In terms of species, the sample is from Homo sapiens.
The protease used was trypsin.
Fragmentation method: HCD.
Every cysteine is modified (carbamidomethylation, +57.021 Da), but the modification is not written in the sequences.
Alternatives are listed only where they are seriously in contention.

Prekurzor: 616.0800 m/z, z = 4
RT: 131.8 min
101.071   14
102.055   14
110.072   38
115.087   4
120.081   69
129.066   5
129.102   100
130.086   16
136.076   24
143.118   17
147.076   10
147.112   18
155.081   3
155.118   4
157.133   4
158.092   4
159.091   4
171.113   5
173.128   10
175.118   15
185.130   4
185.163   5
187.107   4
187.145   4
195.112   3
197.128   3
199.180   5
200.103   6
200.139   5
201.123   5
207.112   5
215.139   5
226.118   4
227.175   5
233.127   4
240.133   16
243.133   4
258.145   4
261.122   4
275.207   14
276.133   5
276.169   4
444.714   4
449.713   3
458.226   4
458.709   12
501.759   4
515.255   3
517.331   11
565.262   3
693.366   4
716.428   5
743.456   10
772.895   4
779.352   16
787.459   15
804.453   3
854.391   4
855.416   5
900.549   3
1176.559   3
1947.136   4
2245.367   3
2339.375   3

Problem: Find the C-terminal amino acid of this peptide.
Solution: K, that is, lysine.

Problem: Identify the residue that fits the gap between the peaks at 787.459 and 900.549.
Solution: The spacing comes out at 113.090. That corresponds to leucine or isoleucine (L/I), residue mass 113.084.

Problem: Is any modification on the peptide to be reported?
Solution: Modifications to report: none.

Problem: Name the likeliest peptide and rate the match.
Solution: SSFKDVDHLFQKELAAQLEKK, 0.90

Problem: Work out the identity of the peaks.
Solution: {"immonium Q": 101.071, "immonium E": 102.055, "immonium H": 110.072, "immonium F": 120.081, "y1-H2O": 129.102, "y1-NH3": 130.086, "a2": 147.076, "y1": 147.112, "y2": 275.207, "b8-H2O++": 449.713, "KDVD internal": 458.226, "b8++": 458.709, "b9++": 515.255, "y4": 517.331, "b5": 565.262, "y6": 716.428, "b7": 779.352, "y7": 787.459, "y8": 900.549, "b10": 1176.559}

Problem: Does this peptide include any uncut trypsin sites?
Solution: n = 3; after K4, K12 and K20.

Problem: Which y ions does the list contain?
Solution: y1, y2, y4, y6, y7 and y8.

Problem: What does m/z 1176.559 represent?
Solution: The m/z 1176.559 peak is b10, meaning the first 10 residues (SSFKDVDHLF), charge 1+.